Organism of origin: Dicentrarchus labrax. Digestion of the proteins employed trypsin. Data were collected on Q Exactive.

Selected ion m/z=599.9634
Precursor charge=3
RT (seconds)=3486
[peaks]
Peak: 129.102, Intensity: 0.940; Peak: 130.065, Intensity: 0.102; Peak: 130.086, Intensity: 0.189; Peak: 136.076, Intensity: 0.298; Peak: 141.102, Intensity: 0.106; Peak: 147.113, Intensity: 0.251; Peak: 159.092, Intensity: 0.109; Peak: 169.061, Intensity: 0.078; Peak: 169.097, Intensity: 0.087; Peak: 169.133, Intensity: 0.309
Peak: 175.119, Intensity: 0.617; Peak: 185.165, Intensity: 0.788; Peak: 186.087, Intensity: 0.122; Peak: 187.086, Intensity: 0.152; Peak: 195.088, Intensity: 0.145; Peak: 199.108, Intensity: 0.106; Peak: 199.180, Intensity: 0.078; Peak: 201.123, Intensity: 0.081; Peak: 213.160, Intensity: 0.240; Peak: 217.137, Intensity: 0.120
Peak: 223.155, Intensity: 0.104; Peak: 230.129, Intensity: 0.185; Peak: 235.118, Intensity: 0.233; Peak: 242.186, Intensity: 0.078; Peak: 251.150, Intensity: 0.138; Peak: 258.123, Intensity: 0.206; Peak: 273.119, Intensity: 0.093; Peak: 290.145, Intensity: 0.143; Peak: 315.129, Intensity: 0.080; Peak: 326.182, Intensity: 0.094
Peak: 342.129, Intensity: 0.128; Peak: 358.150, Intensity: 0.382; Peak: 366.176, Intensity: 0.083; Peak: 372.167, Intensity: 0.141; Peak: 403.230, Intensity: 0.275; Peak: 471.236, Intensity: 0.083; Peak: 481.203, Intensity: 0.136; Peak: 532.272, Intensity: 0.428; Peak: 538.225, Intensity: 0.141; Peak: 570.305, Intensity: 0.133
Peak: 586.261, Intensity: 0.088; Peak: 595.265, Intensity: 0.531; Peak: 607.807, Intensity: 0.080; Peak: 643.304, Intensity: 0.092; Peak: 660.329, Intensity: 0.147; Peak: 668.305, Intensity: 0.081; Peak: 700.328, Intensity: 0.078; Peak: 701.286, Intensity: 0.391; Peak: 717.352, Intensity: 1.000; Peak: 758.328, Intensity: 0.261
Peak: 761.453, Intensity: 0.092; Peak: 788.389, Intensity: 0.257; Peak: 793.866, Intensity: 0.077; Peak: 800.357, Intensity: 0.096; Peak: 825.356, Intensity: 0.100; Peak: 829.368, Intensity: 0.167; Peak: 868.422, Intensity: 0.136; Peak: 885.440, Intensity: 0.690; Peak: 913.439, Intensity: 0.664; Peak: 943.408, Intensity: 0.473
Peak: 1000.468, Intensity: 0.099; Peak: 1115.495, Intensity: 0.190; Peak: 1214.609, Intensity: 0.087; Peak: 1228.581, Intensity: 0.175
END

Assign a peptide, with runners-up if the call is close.
IVYGHLDDPAGQEIDR
Reliability: very high, 99%

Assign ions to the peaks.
{"imm. Y": 136.076, "int(PA-CO)": 141.102, "int(PA)": 169.097, "y1": 175.119, "a2": 185.165, "int(GQ)": 186.087, "int(GH)": 195.088, "b2": 213.160, "int(HL-CO)": 223.155, "int(HL)": 251.150, "y4-NH3²⁺": 258.123, "y2-NH3": 273.119, "y2": 290.145, "int(GQE)": 315.129, "int(YGH)": 358.150, "int(HLD)": 366.176, "y3": 403.230, "int(YGHL)": 471.236, "int(HLDD)": 481.203, "y4": 532.272, "b5": 570.305, "y5-NH3": 643.304, "y5": 660.329, "y6-NH3": 700.328, "y6": 717.352, "y7": 788.389, "y8-NH3": 868.422, "y8": 885.440, "b8": 913.439, "y9": 1000.468, "y10": 1115.495, "y11": 1228.581}
Likely interfering peptide: AWNAYPYC(cam)R [z=2] - b3 372.167, y4 595.265, y5 758.328, y6 829.368, y7 943.408